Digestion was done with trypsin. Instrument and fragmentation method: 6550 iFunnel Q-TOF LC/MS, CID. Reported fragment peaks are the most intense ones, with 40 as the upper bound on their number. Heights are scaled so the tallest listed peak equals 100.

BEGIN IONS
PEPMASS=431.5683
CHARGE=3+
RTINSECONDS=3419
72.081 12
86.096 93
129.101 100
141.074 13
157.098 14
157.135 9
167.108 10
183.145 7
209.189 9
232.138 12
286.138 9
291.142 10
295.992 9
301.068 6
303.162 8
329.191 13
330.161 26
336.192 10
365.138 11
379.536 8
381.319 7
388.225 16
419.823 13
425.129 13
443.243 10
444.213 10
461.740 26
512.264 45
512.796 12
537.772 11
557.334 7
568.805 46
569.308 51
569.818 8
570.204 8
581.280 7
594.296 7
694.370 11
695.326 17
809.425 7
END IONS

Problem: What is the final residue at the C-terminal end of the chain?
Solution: Arginine, symbol R.

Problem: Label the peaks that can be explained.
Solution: y(2) +GR 232.14 | y(3) +P 329.19 | y(4) +D 444.21 | y(5) +H 581.28 | y(5)++ 291.14 | y(6) +I 694.37 | y(8)++ +DI 461.74 | y(9)++ +T 512.26 | y(10)++ +I 568.81 | y(10)+++ 379.54 | b(2) +GV 157.10 | a(2) 129.10 | imm(V) 72.08 | imm(L/I) 86.10 | y(10)++ iso1 569.31

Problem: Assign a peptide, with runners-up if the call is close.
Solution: GVITDIIHDPGR
Confidence: 0.99